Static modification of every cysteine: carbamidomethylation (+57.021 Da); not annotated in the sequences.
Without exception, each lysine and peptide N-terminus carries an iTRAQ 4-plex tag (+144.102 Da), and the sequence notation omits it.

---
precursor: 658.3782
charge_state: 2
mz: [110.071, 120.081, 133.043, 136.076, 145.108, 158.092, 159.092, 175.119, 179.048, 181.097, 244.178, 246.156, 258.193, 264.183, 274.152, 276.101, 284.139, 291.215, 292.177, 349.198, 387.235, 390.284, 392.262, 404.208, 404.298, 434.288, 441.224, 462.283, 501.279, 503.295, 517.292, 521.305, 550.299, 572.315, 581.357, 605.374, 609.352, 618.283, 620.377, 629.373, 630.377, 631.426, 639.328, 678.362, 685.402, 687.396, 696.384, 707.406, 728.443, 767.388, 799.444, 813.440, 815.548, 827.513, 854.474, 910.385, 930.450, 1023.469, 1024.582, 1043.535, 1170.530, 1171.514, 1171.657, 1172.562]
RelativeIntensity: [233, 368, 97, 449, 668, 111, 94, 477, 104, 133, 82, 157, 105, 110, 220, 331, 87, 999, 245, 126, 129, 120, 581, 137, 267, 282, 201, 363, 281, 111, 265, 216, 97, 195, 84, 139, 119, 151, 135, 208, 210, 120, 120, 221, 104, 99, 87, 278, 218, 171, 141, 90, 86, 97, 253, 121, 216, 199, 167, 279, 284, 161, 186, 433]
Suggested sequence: FGLFSVETK
Confidence: almost certain
Lower-ranked matches: nothing close
Modifications: only the fixed ones; Formula: C57[13C]6H98N12[15N]2O16; Calculated mass: 1314.7427 Da; Mass error: -0.7 ppm; Intensity explained: 38%; Backbone bonds with an ion: 8 of 8; Protein match: Phosphatidylinositol 4-kinase alpha (Pi4ka, E9Q3L2); Location: 1267-1275; Taxon: Mus musculus; Precursor neutral mass: 1314.742 Da
What each peak is: 120.081 (F immonium); 145.108 (cleaved tag); 264.183 (a(1)); 291.215 (y(1)); 292.177 (b(1)); 349.198 (b(2)); 392.262 (y(2)); 434.288 (a(3)); 462.283 (b(3)); 503.295 (y(3)-H2O); 521.305 (y(3)); 581.357 (a(4)); 609.352 (b(4)); 620.377 (y(4)); 696.384 (b(5)); 707.406 (y(5)); 854.474 (y(6)); 1024.582 (y(8))

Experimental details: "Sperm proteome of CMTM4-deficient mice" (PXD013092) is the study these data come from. Organism of origin: Mus musculus. Peptides were generated by digestion with trypsin. The instrument used was Q Exactive.